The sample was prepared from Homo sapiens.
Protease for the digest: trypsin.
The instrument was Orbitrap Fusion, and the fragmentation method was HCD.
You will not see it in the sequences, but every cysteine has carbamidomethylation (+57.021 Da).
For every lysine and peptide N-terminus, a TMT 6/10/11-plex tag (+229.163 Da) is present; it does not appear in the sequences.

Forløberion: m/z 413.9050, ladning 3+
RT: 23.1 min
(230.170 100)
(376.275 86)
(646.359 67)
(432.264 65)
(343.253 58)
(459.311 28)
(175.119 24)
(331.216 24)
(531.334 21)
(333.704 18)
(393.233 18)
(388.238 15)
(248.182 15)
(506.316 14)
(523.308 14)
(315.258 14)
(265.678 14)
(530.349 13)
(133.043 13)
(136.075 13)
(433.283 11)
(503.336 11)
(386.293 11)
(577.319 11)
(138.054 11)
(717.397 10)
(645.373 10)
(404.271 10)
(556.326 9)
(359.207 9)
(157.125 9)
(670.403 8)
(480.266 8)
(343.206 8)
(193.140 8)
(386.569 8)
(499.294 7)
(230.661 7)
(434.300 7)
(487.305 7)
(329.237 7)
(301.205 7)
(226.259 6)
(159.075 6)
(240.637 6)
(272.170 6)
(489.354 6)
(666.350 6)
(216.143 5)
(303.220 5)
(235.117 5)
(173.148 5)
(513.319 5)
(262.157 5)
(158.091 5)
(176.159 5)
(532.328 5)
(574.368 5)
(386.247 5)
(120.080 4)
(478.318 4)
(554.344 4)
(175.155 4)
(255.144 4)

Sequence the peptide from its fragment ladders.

The precursor at m/z 413.9050 with charge 3+ has a neutral mass of 1238.693 Da.

b series, N-terminal residue first, counted from a proton (1.007):
b1 331.216: +330.209 = T with the terminal +229.16
b2 432.264: +101.048 = T
b3 531.334: +99.070 = V
b4 646.359: +115.025 = D
b5 717.397: +71.038 = A
Between the last b ion and the whole peptide (MH+ - H2O): 504.29 = a gap (could be K(+229.16) + M(+15.99), in either order)

So far the sequence reads TTVDA{504.29}, with masses in place of the unread parts.

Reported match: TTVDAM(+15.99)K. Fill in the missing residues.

504.29: M(+15.99)K(+229.16), 504.293 by calculation
Peptide mass: 1238.695 Da (calculated).

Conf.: 99%
Assignments: 230.17 (intact tag) | 262.16 (y2^2+) | 303.22 (a1) | 331.22 (b1) | 376.28 (y1) | 404.27 (a2) | 432.26 (b2) | 459.31 (y2-64) | 503.34 (a3) | 513.32 (b3-18) | 523.31 (y2) | 530.35 (y3-64) | 531.33 (b3) | 577.32 (y3-17) | 645.37 (y4-64) | 646.36 (b4) | 717.40 (b5)